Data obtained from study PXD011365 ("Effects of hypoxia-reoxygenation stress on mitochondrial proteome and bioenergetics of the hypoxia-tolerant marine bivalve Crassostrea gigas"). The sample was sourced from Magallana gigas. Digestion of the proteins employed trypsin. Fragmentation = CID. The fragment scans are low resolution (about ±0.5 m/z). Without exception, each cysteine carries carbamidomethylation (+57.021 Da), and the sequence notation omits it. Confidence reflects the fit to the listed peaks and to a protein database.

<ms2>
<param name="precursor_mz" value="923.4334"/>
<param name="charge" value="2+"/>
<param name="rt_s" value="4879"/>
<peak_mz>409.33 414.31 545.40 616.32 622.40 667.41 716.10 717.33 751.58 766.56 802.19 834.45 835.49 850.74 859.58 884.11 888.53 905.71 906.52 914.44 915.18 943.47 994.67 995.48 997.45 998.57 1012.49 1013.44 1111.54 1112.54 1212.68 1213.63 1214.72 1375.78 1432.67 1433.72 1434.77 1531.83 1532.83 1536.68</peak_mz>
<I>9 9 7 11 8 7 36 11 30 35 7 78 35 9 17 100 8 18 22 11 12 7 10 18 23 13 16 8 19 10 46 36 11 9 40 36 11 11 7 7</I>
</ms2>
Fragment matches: 409.33 (y(3) +VYK), 622.40 (y(5) +NV), 834.45 (y(7) +PD), 997.45 (y(8) +Y), 1111.54 (y(9) +N), 1212.68 (y(10) +T), 1375.78 (y(11) +Y), 1432.67 (y(12) +G), 1531.83 (y(13) +V), 766.56 (y(13)(2+)), 802.19 (y(14)(2+) +A), 859.58 (y(15)(2+) +N[Deamidated]), 414.31 (b(5)), 1012.49 (b(10)), 1536.68 (b(15)), 616.32 (b(7)-18), 995.48 (b(10)-17), 914.44 (precursor-18(2+)), 835.49 (y(7)+i), 998.57 (y(8)+i), 1013.44 (b(10)+i), 1112.54 (y(9)+i), 1213.63 (y(10)+i), 1433.72 (y(12)+i), 1532.83 (y(13)+i)
First choice: GAN[Deamidated]AVGYTNYPDNVVYK [probable]
Modified residues: deamidation on N3
Precursor mass error: -3.2 ppm
Matched intensity: 64%
Cleavages seen: 12 of 16
Precursor neutral mass: 1844.852 Da
Order not shown by the fragments: G1-A2, P11-D12, N13-V14, Y16-K17